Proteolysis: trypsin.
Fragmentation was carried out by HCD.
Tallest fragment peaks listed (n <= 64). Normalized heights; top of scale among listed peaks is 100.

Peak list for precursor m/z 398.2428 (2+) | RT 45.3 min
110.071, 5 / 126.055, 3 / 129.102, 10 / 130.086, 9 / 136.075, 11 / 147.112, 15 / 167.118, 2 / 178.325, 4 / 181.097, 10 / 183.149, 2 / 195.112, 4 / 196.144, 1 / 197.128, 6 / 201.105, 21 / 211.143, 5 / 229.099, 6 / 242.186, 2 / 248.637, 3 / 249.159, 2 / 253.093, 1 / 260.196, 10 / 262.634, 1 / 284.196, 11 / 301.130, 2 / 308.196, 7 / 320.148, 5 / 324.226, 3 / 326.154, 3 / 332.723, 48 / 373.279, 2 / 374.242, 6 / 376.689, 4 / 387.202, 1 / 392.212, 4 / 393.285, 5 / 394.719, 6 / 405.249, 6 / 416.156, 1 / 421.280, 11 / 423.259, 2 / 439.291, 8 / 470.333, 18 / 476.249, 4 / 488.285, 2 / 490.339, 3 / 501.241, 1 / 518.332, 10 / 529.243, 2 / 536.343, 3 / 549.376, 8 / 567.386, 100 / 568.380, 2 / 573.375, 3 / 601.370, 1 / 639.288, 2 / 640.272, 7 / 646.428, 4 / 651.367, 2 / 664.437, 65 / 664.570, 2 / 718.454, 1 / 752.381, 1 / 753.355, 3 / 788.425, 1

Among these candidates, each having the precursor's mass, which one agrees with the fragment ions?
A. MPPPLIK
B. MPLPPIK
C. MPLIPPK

Option A, MPPPLIK. b and y ions matched in the spectrum: 10 for A, 7 for B and 6 for C.

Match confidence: 99%
Peak labels: 129.102 = y1-18 | 130.086 = y1-17 | 147.112 = y1 | 167.118 = int(PP-28) | 183.149 = int(PL-28) | 195.112 = int(PP) | 201.105 = a2 | 211.143 = int(PL) | 229.099 = b2 | 242.186 = y2-18 | 260.196 = y2 | 284.196 = y5^2 | 308.196 = int(PPL) | 324.226 = int(PLI) | 326.154 = b3 | 332.723 = y6^2 | 373.279 = y3 | 405.249 = int(PPPL) | 421.280 = int(PPLI) | 470.333 = y4 | 518.332 = int(PPPLI) | 567.386 = y5 | 664.437 = y6
Another precursor seems to contribute: QLYHDLYLK (3+, m/z 398.22): 423.259 = y3 | 536.343 = y4 | 651.367 = y5 | 788.425 = y6